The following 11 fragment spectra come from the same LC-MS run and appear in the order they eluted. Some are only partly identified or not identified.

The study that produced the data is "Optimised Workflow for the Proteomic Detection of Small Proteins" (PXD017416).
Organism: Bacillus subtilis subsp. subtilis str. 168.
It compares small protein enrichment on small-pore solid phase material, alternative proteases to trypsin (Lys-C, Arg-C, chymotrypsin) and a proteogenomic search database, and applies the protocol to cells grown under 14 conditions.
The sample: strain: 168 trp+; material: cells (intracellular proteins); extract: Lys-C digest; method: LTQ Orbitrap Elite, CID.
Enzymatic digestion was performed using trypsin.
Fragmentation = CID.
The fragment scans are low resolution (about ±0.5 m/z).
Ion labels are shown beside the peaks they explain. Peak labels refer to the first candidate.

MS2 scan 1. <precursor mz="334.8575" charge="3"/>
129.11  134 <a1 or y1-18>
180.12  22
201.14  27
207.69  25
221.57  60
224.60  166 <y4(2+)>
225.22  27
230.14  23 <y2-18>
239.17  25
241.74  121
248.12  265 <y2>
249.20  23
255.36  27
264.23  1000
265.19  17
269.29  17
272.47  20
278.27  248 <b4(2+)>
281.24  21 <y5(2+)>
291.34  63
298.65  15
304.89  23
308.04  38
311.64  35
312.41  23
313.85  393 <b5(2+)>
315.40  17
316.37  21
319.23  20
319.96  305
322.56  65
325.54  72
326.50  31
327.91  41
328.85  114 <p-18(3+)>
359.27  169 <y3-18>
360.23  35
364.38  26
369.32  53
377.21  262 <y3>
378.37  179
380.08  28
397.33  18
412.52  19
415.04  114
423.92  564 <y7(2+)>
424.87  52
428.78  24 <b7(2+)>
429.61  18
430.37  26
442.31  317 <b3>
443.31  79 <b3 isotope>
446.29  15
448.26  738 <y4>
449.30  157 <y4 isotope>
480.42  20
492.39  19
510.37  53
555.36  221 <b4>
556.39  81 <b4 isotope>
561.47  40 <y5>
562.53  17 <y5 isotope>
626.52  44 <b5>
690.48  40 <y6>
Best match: [Carbamidomethyl]-VREIAETK (leaning, 70%)
Observed mass: 1001.551 Da

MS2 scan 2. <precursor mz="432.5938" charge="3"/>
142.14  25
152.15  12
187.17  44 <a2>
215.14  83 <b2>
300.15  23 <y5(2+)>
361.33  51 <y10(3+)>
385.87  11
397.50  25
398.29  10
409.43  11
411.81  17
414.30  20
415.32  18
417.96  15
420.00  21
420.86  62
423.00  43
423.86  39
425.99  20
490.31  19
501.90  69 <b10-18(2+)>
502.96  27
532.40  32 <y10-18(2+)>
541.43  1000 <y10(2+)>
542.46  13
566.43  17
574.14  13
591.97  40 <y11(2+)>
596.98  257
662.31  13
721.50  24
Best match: LTPRAASPIIEK (leaning, 65%)
Observed mass: 1294.760 Da

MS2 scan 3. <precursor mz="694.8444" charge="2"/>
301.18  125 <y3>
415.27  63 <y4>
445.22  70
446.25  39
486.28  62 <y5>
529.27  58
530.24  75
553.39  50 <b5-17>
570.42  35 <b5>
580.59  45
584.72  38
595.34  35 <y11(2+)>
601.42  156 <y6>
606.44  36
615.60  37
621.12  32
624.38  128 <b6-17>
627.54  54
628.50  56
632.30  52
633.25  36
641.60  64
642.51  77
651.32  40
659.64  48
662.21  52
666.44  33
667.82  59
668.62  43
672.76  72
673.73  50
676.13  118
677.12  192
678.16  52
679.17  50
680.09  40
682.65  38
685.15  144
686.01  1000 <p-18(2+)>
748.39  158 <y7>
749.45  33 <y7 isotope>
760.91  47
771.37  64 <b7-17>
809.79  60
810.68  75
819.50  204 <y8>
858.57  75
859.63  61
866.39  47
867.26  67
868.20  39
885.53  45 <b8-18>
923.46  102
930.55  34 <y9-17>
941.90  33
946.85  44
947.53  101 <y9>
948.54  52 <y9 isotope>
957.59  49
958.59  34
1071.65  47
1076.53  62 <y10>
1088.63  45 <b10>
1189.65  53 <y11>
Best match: QALQ[Deamidated]QAFDANPGK (leaning, 65%) or QALQQ[Deamidated]AFDANPGK (doubtful, 30%)
Localization is not certain.
Taxon: Bacillus subtilis | Observed mass: 1387.674 Da

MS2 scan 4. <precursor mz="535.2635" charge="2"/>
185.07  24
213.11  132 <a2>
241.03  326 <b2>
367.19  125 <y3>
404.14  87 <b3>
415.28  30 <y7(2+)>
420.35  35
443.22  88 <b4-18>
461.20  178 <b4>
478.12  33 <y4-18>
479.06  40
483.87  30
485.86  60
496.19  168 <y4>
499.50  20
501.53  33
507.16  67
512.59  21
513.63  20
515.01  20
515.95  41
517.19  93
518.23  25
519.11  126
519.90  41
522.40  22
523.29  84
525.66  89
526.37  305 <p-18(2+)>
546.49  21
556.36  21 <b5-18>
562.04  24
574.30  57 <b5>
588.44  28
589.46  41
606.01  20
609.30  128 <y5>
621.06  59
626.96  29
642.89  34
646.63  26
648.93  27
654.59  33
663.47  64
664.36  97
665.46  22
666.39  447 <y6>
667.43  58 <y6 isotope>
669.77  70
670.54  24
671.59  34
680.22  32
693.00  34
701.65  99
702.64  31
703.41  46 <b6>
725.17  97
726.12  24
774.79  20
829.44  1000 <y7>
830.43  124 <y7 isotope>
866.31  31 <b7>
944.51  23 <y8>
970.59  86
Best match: [Delta:H(2)C(2)]-VDYGLEYGK (fairly confident, 85%)
Matched intensity: 63% | Taxon: Bacillus subtilis | Observed mass: 1068.512 Da | Residues the ladder does not order: G8-K9

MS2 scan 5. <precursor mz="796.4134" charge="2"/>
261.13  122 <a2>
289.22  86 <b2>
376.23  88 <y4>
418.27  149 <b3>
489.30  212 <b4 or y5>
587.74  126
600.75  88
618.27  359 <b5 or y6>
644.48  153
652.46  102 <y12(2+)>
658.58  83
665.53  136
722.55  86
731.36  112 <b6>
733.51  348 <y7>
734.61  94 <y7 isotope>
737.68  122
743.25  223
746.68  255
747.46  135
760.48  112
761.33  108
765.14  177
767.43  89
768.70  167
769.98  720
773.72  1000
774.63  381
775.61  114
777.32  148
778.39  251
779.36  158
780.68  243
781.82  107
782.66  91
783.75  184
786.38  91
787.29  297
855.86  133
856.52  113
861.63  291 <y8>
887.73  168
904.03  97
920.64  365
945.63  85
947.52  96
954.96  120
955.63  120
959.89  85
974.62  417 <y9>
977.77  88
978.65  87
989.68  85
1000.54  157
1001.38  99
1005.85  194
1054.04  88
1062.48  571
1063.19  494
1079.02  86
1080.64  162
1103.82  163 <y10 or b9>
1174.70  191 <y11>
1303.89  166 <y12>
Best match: [Delta:H(2)C(2)]-VYEAEIKDELTAGK (tentative, 50%)
Observed mass: 1590.812 Da

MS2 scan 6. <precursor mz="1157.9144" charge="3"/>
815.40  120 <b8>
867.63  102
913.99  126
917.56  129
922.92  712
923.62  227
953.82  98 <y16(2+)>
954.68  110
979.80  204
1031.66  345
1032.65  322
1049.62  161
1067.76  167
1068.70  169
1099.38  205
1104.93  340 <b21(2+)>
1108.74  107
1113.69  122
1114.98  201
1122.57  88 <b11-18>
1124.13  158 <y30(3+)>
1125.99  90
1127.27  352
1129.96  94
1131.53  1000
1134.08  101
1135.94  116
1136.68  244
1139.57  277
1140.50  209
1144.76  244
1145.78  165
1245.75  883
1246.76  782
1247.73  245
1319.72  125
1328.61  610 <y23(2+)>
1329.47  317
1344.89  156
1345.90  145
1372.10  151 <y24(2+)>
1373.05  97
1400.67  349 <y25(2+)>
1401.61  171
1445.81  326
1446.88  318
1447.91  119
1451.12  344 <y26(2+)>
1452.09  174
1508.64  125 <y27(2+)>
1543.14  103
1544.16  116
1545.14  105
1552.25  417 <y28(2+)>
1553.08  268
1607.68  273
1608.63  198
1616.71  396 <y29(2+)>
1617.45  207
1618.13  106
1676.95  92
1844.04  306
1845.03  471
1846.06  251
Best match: THESDTGSPEVQIAILTDSINNLN[Deamidated]EHLRTHK selected as M+1 (tentative, 40%) or THESDTGSPEVQIAILTDSINN[Deamidated]LNEHLRTHK selected as M+1 (doubtful, 30%) or THESDTGSPEVQIAILTDSIN[Deamidated]NLNEHLRTHK selected as M+1 (doubtful, 15%)
Taxon: Bacillus subtilis | Observed mass: 3470.721 Da (M+1 peak)

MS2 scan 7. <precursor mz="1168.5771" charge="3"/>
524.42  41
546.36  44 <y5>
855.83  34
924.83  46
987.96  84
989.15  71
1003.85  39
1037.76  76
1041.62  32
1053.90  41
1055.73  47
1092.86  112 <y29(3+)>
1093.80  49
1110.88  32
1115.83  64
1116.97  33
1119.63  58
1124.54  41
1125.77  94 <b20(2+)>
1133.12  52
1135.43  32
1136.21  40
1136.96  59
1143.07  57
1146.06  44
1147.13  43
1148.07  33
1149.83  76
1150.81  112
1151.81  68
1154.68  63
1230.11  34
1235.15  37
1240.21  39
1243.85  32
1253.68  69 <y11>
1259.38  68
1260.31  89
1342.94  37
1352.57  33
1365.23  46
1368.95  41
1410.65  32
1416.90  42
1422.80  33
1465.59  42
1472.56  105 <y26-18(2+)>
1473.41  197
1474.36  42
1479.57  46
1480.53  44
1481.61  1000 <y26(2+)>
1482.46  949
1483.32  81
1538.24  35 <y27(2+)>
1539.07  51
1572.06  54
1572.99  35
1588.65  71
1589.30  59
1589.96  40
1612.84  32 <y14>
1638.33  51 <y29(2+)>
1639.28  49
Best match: VEVTIPMTDLALRSEVHN[Deamidated]EDMYNAIDLATNK (leaning, 80%) or VEVTIPMTDLALRSEVHNEDMYN[Deamidated]AIDLATNK (doubtful, 5%)
Taxon: Bacillus subtilis | Observed mass: 3502.709 Da

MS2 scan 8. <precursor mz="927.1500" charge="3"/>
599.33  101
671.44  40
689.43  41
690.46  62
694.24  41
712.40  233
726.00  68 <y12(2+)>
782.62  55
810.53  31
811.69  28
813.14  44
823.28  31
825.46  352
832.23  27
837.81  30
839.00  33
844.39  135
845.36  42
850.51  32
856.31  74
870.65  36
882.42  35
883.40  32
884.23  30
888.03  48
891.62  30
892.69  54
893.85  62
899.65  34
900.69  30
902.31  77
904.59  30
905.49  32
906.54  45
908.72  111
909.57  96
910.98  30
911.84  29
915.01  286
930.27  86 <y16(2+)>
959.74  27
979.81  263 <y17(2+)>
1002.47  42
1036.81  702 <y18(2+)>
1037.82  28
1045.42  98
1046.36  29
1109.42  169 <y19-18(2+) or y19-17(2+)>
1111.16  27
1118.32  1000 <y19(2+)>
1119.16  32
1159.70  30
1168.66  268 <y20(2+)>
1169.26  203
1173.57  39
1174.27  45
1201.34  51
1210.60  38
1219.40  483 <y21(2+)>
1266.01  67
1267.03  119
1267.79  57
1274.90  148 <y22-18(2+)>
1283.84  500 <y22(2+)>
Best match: VLETTYNVPVVLWDERLTTMAAEK selected as M+1 (fairly confident, 85%)
Matched intensity: 51% | Taxon: Bacillus subtilis | Observed mass: 2778.428 Da (M+1 peak) | Residues the ladder does not order: V1-L2, P9-L12, W13-K24

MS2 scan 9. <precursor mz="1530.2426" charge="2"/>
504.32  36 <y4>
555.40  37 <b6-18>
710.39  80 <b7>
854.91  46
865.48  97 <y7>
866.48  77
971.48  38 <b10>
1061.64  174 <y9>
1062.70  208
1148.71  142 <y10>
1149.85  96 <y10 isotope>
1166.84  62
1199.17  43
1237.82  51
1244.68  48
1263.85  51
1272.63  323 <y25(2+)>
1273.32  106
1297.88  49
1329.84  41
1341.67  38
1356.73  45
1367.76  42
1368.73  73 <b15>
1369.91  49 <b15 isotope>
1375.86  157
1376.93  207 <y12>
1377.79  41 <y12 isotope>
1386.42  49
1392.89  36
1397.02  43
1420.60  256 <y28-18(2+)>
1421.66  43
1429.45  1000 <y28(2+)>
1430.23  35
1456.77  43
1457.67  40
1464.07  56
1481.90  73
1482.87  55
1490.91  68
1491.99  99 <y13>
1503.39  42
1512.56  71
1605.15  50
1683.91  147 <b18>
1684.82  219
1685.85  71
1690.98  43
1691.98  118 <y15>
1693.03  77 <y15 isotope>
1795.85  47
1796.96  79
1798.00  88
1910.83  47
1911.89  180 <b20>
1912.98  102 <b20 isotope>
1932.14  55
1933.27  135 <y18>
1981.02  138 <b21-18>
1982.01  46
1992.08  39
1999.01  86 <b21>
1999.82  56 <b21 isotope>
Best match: SDPTDGHGGFGVGALSLDN[Deamidated]ISPVFVDVEEK (fairly confident, 85%) or SDPTDGHGGFGVGALSLDNISPVFVDVEEK selected as M+1 (doubtful, 5%)
The extra dalton could be deamidation or an isotope peak.
Matched intensity: 60% | Taxon: Bacillus subtilis | Observed mass: 3058.471 Da | Residues the ladder does not order: S1-D2, P3-D5, G6-H7, G8-F10, G11-V12, G13-L15, S16-L17, N19-I20, P22-V23, F24-D26, V27-K30

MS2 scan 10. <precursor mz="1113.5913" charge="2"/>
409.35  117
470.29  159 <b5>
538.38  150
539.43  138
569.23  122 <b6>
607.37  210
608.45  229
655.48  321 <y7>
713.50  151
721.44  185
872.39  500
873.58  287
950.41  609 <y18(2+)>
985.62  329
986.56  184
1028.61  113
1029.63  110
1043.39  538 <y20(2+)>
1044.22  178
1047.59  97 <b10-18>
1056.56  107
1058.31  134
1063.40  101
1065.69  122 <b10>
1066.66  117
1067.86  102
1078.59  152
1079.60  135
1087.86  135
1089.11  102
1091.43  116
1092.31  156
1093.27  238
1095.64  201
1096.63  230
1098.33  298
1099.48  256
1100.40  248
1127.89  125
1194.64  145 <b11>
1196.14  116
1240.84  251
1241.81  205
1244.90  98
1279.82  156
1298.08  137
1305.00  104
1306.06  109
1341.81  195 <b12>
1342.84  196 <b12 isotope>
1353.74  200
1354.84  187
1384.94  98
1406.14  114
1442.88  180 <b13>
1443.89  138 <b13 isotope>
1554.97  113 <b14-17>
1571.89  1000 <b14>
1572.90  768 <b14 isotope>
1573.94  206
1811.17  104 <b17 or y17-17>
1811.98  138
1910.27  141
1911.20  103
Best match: [Delta:H(2)C(2)]-DADAAVQIVREFTEPAAVAVK (fairly confident, 85%)
Matched intensity: 37% | Taxon: Bacillus subtilis | Observed mass: 2225.168 Da | Residues the ladder does not order: A2-D3, Q7-R10, P15-K21

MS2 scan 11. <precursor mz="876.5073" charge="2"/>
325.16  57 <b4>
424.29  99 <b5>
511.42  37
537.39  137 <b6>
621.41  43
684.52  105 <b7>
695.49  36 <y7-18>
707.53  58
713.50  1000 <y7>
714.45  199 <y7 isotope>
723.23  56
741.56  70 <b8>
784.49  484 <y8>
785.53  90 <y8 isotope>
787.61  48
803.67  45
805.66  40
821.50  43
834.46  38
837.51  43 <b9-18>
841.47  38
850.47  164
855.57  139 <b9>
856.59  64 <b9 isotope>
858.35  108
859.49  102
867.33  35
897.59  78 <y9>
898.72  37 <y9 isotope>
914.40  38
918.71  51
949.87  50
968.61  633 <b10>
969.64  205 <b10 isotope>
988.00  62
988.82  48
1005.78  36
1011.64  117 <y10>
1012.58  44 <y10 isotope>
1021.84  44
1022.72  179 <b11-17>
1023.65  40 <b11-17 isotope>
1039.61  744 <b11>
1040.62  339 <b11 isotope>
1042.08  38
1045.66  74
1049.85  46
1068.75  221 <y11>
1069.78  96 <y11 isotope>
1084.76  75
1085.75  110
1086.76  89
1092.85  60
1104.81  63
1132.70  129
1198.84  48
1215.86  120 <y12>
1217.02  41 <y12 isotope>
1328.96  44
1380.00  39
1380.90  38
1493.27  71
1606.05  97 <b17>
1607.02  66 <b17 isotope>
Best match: [Delta:H(2)C(2)]-GGLAVLFGNLAPDGAIIK (fairly confident, 90%)
Matched intensity: 73% | Taxon: Bacillus subtilis | Observed mass: 1751.000 Da | Residues the ladder does not order: G1-A4, P12-I17